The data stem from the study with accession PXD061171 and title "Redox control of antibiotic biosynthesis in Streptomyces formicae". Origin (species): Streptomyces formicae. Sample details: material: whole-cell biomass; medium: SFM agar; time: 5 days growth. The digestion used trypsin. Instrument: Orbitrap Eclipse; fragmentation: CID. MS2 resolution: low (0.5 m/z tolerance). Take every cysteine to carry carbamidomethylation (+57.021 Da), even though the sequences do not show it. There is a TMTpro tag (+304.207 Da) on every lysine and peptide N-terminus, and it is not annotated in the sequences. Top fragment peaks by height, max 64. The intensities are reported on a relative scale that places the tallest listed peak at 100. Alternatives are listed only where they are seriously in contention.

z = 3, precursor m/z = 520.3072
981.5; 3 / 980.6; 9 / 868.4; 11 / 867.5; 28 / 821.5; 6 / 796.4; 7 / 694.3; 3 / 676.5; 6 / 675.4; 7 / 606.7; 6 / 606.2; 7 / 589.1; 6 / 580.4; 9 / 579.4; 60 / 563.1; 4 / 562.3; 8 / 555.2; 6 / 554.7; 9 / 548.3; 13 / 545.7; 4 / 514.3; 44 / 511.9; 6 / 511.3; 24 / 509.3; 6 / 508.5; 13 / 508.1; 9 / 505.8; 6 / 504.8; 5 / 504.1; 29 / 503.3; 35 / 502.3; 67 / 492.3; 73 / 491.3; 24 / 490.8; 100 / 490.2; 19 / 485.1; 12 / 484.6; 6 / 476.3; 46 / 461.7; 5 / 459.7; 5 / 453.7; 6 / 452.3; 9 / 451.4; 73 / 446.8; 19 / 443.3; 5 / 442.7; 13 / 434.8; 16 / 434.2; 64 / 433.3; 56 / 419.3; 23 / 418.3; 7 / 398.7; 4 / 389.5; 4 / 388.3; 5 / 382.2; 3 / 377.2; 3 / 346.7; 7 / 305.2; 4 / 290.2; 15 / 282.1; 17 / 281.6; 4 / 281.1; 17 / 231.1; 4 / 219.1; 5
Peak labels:
| m/z | ion |
|---|---|
| 451.4 | y(1)+ |
| 579.4 | y(2)+ |
| 290.2 | y(2)++ |
| 382.2 | y(4)++ |
| 446.8 | y(5)++ |
| 419.3 | b(1)+ |
| 796.4 | b(4)+ |
| 867.5 | b(5)+ |
| 434.2 | b(5)++ |
| 980.6 | b(6)+ |
| 490.8 | b(6)++ |
| 554.7 | b(7)++ |
| 433.3 | y(1)-H2O+ |
| 548.3 | b(2)-H2O+ |
| 514.3 | p-H2O+++ |
| 452.3 | y(1)+ 13C |
| 580.4 | y(2)+ 13C |
| 868.4 | b(5)+ 13C |
| 981.5 | b(6)+ 13C |
Likeliest peptide: NFTEALQK, secure
PTMs: only the fixed ones; Elemental formula: C58[13C]14H117N13[15N]4O20; Protein: Carbamoyl phosphate synthase large chain (carB, A0A291Q485); Location: 395-402; Species: Streptomyces formicae